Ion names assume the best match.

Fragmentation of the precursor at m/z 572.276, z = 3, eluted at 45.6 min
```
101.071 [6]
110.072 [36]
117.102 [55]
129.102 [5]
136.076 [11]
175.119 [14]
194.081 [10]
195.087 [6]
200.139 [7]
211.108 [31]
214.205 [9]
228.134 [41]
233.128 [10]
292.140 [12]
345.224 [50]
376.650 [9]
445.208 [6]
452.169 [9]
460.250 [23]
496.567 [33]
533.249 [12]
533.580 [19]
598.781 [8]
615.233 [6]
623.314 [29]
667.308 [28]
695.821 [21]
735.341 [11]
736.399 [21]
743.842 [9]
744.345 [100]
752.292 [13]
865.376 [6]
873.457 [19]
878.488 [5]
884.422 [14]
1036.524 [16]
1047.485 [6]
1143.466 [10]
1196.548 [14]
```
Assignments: 101.071 -> immonium Q, 110.072 -> immonium H, 136.076 -> immonium Y, 175.119 -> y1, 195.087 -> GH internal, 200.139 -> a2, 211.108 -> b2-17, 228.134 -> b2, 292.140 -> PGH internal, 345.224 -> y3, 452.169 -> PGHC[Carbamidomethyl] internal, 460.250 -> y4, 496.567 -> y12(3+), 598.781 -> y9(2+), 615.233 -> PGHC[Carbamidomethyl]Y internal, 623.314 -> y5, 667.308 -> y10(2+), 695.821 -> y11(2+), 736.399 -> y6, 744.345 -> y12(2+), 752.292 -> PGHC[Carbamidomethyl]YH internal, 873.457 -> y7, 1036.524 -> y8, 1196.548 -> y9
Sequence: VQPGHC[Carbamidomethyl]YHLYN[Deamidated]GLR
Confidence: high
Mods: carbamidomethylation on C6 and deamidation on N11 | Matched intensity: 74% | From protein: ATP-dependent DNA/RNA helicase DHX36 (Dhx36, Q8VHK9) | Position in protein: 599-612 | Residues whose order the peaks leave open: V1-Q2, G12-L13

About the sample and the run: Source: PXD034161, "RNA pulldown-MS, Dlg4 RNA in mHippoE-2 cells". Sample from Mus musculus. Experimental condition: strain: mHippoE-2; material: hippocampal cell line lysate; extract: RNA pulldown, streptavidin-agarose, biotin elution. Protease for the digest: trypsin. Instrument: Q Exactive HF.